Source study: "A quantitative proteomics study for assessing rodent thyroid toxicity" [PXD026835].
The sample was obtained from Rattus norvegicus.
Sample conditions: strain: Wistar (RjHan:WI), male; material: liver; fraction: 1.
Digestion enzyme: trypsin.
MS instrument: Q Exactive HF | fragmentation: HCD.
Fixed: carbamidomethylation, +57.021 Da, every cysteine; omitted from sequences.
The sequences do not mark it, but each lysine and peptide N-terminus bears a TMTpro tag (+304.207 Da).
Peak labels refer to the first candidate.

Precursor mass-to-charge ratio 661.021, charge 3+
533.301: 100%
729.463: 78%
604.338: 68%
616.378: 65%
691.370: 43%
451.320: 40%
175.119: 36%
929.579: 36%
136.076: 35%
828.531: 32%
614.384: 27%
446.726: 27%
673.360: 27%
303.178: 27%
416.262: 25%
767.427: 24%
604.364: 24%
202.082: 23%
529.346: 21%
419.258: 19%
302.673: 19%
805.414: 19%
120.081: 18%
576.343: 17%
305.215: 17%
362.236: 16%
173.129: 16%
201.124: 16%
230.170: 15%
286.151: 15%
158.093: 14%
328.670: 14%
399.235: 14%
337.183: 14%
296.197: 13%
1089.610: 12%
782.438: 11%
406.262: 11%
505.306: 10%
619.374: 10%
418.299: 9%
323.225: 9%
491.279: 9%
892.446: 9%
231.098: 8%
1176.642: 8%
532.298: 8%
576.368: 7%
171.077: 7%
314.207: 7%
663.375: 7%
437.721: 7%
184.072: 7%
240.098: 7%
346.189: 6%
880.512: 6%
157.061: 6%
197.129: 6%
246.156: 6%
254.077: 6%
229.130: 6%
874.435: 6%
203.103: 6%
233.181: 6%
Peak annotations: 175.119 is y(1) +R, 246.156 is y(2) +A, 303.178 is y(3) +G, 416.262 is y(4) +L, 529.346 is y(5) +L, 616.378 is y(6) +S, 729.463 is y(7) +L, 828.531 is y(8) +V, 929.579 is y(9) +T, 1089.610 is y(10) +C, 1176.642 is y(11) +S, 362.236 is b(1) +G, 419.258 is b(2) +G, 533.301 is b(3) +N, 604.338 is b(4) +A, 691.370 is b(5) +S, 805.414 is b(6) +N, 892.446 is b(7) +S, 158.093 is y(1)-NH3, 229.130 is y(2)-NH3, 286.151 is y(3)-NH3, 399.235 is y(4)-NH3, 673.360 is b(5)-H2O, 874.435 is b(7)-H2O, 505.306 is a(3), 576.343 is a(4), 663.375 is a(5), 173.129 is int. TV-CO, 184.072 is int. SN-H2O, 201.124 is int. TV, 202.082 is int. SN, 296.197 is int. TVL-H2O, 314.207 is int. TVL, 305.215 is intact tag
Match: GGNASNSCTVLSLLGAR
Estimated probability: 99%
Mods: only the fixed ones
Calculated mass: 1980.0383 Da
Matched intensity: 67%
Bonds covered: 16 of 16
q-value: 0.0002
From protein: Ketohexokinase (Khk, Q02974)
Protein positions: 40-56
Organism: Rattus norvegicus
Neutral mass: 1980.041 Da
Residues the ladder does not order: none